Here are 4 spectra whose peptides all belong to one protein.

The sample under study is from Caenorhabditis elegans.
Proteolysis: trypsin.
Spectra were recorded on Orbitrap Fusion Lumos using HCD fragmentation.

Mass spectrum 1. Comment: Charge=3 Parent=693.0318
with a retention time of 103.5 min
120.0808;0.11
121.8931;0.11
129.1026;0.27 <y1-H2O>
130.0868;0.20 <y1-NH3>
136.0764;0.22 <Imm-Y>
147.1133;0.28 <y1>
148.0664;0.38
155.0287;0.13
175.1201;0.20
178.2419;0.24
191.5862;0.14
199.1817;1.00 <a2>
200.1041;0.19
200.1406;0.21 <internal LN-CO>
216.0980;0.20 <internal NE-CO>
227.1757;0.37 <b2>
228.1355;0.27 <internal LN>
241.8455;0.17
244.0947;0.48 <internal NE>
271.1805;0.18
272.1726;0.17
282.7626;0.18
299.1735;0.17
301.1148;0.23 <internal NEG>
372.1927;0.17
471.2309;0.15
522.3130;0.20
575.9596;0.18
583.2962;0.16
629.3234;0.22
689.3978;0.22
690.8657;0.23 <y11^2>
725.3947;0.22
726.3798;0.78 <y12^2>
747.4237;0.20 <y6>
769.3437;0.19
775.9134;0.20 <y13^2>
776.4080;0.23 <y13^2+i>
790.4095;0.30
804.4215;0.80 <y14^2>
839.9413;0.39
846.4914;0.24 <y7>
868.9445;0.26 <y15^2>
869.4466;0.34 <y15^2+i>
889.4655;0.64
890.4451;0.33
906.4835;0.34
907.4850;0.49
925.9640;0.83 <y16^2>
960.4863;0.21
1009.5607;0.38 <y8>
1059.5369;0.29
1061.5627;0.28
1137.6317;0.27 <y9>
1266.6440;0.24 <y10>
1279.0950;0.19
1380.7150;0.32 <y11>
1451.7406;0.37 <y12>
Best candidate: ILNEGVANEQYVKEELTK
Chance of being right: 99%

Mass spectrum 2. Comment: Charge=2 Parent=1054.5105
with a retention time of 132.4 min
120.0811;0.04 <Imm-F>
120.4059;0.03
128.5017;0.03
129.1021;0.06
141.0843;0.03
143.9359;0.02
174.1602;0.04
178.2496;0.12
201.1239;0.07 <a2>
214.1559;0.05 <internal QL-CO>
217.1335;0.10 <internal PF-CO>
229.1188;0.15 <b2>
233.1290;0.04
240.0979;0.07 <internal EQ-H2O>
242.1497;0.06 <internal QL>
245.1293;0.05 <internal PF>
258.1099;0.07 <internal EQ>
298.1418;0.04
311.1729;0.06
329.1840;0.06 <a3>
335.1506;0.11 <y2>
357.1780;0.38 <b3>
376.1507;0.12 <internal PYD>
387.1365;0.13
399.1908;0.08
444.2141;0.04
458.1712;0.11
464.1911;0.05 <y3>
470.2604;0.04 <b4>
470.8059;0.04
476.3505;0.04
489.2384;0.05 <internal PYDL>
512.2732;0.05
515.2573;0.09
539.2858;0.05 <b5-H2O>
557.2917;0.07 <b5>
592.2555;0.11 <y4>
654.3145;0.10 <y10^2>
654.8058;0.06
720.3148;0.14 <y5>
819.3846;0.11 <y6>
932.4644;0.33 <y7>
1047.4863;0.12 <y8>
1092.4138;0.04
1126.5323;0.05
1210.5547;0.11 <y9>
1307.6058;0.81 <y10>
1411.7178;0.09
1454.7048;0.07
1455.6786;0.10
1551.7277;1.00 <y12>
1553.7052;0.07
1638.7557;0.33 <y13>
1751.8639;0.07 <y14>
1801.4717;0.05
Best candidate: VEQLSPFPYDLVQQEC(+57.02)R
Chance of being right: 99%

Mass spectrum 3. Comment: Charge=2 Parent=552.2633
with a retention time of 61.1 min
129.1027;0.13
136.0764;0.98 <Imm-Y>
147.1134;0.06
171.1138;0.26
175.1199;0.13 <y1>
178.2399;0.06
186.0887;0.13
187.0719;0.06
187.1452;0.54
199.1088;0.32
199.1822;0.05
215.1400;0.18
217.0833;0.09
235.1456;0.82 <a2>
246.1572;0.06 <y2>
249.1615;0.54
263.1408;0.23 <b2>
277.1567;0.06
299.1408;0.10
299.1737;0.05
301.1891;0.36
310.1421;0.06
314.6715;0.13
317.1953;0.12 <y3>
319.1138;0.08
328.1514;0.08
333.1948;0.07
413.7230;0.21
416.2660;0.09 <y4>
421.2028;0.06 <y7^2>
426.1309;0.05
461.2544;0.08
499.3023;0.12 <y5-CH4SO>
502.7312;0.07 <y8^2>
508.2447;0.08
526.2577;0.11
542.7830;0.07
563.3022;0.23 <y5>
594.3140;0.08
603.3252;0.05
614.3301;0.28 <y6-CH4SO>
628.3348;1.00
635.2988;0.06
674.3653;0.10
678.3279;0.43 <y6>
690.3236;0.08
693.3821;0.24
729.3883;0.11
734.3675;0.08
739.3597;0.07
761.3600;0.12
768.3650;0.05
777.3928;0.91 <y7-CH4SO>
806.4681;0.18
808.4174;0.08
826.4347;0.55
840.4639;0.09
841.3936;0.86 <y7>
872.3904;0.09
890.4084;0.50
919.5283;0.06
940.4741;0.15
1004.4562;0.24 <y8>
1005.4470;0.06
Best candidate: VYYDM(+15.99)VAAR
Chance of being right: 99%

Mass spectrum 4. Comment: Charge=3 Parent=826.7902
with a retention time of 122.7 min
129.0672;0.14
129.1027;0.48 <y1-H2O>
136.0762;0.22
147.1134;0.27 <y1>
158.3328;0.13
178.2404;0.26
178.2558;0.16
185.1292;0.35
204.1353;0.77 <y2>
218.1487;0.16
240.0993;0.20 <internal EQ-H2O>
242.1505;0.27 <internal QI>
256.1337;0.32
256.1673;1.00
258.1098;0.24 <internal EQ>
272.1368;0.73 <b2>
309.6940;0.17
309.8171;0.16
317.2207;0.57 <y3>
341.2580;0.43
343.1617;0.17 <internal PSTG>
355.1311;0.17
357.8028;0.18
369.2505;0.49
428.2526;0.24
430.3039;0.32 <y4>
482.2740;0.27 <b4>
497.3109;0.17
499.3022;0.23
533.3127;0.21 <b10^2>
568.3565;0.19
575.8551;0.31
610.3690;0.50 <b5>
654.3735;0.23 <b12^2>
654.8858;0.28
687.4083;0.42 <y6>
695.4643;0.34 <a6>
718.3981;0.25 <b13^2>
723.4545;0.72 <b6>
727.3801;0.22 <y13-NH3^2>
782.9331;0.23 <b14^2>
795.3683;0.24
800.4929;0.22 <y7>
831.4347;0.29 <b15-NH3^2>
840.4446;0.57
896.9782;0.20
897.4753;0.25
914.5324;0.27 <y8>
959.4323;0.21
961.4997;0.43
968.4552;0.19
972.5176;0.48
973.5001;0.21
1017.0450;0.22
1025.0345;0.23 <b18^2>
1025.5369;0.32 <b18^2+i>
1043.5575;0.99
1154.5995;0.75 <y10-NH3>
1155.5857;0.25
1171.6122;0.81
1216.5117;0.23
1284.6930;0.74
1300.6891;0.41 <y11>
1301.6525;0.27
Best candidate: RDPLKLPSTGIEQENIEQIIGK
Chance of being right: 99%

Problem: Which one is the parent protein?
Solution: 2-oxoglutarate dehydrogenase, mitochondrial (ogdh-1, O61199).

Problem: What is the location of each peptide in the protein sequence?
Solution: ILNEGVANEQYVKEELTK (548-565), RDPLKLPSTGIEQENIEQIIGK (600-621), VYYDMVAAR (910-918), VEQLSPFPYDLVQQECR (932-948).

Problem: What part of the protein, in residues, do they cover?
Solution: The peptides cover 66 of the 1029 residues, i.e. 6%.